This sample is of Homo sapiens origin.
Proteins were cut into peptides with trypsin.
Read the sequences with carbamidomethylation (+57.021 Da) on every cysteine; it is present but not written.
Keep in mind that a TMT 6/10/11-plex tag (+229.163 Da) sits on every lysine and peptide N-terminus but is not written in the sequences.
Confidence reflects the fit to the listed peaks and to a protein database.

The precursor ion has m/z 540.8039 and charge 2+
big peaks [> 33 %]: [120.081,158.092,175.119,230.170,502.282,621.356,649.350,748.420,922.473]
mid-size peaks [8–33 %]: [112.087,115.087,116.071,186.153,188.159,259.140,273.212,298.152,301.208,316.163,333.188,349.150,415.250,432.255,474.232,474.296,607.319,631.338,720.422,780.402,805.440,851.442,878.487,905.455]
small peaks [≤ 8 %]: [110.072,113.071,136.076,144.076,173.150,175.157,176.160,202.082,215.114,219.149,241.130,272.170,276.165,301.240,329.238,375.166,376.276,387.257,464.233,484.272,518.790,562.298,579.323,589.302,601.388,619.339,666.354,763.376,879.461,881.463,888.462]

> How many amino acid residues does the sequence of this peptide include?
A total of 8 residues.

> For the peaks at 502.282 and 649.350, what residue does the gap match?
They sit 147.068 apart, and that matches phenylalanine (F) (residue mass 147.068).

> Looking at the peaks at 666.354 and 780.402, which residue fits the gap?
The spacing comes out at 114.048. That corresponds to asparagine (N), residue mass 114.043.

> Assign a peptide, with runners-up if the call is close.
- ANSFVGTR [confident]

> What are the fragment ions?
immonium R-NH3 (112.09); immonium F (120.08); y1-NH3 (158.09); y1 (175.12); NS internal (202.08); cleaved tag (230.17); y2-NH3 (259.14); a1 (273.21); y2 (276.17); b1 (301.21); y3-NH3 (316.16); y3 (333.19); NSF internal (349.15); a2 (387.26); b2 (415.25); y4 (432.26); b3-H2O (484.27); b3 (502.28); y5-NH3 (562.30); y5 (579.32); a4 (621.36); b4-H2O (631.34); b4 (649.35); y6 (666.35); a5 (720.42); b5 (748.42); y7-NH3 (763.38); y7 (780.40); b6 (805.44)

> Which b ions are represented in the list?
b1, b2, b3, b4, b5 and b6.